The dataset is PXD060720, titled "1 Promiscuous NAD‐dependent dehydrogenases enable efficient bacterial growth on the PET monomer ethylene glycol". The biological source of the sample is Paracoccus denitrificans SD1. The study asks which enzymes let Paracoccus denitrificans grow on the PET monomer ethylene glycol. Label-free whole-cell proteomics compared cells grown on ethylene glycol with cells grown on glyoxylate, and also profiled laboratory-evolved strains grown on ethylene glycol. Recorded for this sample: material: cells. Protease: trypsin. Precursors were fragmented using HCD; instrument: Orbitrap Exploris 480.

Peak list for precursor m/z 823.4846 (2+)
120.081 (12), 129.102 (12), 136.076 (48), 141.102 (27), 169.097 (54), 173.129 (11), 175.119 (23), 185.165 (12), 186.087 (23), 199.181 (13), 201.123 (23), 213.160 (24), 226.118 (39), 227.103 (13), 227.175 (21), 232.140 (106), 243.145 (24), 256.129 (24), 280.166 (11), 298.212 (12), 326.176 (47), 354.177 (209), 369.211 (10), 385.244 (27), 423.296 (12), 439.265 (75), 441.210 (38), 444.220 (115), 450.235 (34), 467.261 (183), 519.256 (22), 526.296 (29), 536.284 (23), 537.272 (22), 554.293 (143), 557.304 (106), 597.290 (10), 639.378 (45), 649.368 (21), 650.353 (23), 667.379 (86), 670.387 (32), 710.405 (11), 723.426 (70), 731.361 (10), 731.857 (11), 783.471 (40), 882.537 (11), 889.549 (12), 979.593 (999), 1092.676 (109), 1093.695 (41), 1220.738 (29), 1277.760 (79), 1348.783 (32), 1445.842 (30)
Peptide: ISPAGQIPVLILPDGR (prob. 0.99)
Elemental formula: C75H128N20O21 | Calculated mass: 1644.9563 Da | Precursor error: -1.0 ppm | Intensity explained: 86% | Source protein: Glutathione S-transferase, N-terminal domain (Pden_0059, A1AY32) | Protein's organism: Paracoccus denitrificans | Measured neutral mass: 1644.955 Da
Matched peaks: 175.119 y1; 232.140 y2; 444.220 y4; 557.304 y5; 670.387 y6; 783.471 y7; 882.537 y8; 979.593 y9; 1092.676 y10; 1220.738 y11; 1277.760 y12; 639.378 y12++; 1348.783 y13; 1445.842 y14; 723.426 y14++; 201.123 b2; 369.211 b4; 554.293 b6; 667.379 b7; 280.166 b3-H2O; 536.284 b6-H2O; 537.272 b6-NH3; 649.368 b7-H2O; 650.353 b7-NH3; 173.129 a2; 526.296 a6; 141.102 internal-PA-CO; 169.097 internal-PA; 185.165 internal-VL-CO; 186.087 internal-GQ; 199.181 internal-LI-CO; 213.160 internal-VL; 226.118 internal-PAG; 227.175 internal-LI; 256.129 internal-SPA; 354.177 internal-PAGQ; 423.296 internal-IPVL; 467.261 internal-PAGQI